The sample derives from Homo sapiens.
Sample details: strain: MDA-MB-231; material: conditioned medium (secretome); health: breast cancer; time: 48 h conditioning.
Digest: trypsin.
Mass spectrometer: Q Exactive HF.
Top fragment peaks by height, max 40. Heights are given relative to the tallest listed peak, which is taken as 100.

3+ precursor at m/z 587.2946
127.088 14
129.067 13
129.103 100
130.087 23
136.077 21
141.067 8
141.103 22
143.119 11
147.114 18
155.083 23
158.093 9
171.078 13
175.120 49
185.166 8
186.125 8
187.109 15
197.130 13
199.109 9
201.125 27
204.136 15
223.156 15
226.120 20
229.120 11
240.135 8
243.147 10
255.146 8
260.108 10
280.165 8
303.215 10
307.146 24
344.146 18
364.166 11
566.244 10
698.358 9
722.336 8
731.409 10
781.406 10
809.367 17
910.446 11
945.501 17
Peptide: (+57.02)-GKAGAAAGGPGVSGVC(+57.02)VC(+57.02)K
Confidence in the match: 30%
Other possibilities: GK(+57.02)AGAAAGGPGVSGVC(+57.02)VC(+57.02)K [5%]
These differ only in where the modification sits.
Precursor neutral mass: 1758.862 Da
Fragment matches, taking the likeliest candidate: 129.103 (y1-H2O), 130.087 (y1-NH3), 147.114 (y1), 226.120 (b2-NH3), 243.147 (b2), 307.146 (y2), 566.244 (y4), 698.358 (b9), 722.336 (y6), 809.367 (y7)